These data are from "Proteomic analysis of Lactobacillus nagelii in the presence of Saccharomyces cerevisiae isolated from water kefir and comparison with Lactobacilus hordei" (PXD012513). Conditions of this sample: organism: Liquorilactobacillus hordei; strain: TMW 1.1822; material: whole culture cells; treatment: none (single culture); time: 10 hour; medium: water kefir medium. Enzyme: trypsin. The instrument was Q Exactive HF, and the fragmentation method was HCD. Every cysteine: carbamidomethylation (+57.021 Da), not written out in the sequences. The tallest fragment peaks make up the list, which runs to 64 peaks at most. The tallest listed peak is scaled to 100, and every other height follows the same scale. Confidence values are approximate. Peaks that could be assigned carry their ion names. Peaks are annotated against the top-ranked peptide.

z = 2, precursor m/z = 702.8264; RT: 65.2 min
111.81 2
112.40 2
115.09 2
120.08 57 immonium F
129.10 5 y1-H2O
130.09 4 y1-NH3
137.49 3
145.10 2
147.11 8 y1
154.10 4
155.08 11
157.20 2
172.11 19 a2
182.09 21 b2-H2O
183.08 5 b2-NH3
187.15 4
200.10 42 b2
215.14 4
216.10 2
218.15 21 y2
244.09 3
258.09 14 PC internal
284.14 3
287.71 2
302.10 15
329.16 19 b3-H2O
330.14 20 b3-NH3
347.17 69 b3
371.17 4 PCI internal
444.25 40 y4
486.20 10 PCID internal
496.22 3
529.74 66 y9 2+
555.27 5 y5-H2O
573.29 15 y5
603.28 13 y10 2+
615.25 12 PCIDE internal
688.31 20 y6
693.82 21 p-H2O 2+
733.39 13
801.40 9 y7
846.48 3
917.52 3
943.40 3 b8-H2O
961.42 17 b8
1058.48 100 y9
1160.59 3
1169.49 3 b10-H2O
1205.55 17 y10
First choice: QAFPCIDEPEAK
Confidence in the match: 0.99
Elemental formula: C61H93N15O21S
Mass error: -0.6 ppm
Bond coverage: 8 of 11
Precursor neutral mass: 1403.638 Da
Probably mixed in: NEDQALPIASMSK/2 at m/z 702.34, with b2 at 244.09; y7 at 733.39; y8 at 846.48; y9 at 917.52; y11 at 1160.59